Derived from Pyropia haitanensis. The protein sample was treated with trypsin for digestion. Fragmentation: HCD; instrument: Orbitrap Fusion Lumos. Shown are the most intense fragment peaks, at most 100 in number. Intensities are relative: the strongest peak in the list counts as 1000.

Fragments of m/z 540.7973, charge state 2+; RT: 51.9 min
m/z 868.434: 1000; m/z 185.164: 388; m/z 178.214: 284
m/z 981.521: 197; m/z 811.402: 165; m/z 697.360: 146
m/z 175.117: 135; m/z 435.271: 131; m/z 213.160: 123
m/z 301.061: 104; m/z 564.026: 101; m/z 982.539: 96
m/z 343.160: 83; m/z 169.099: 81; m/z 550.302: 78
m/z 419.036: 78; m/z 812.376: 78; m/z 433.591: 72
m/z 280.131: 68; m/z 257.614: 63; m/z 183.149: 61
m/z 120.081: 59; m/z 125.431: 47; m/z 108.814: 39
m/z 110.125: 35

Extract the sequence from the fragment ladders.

The neutral mass is 1079.580 Da for the 2+ precursor at m/z 540.7973.

y ions in order from the C-terminus, measured from water plus a proton (19.018):
y1 175.117: +156.099 = R
y3 435.271: +260.154 = a gap (could be F + L/I, in either order)
y4 550.302: +115.031 = D
y5 697.360: +147.058 = F
y6 811.402: +114.042 = N
y7 868.434: +57.032 = G
y8 981.521: +113.087 = L/I
From the last y ion to the intact peptide (MH+): 99.07 = V

These steps get as far as VLGNFD(260.154 Da)R, leaving the gaps open. Leu and Ile weigh the same, so both are written L.

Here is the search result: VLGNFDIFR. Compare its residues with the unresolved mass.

260.154: IF, 260.152 by calculation
The whole peptide comes to 1079.576 Da, against 1079.580 measured.

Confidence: almost certain
Ions assigned:
868.434 → y7
185.164 → a2
981.521 → y8
811.402 → y6
697.360 → y5
175.117 → y1
435.271 → y3
213.160 → b2
550.302 → y4
120.081 → immonium F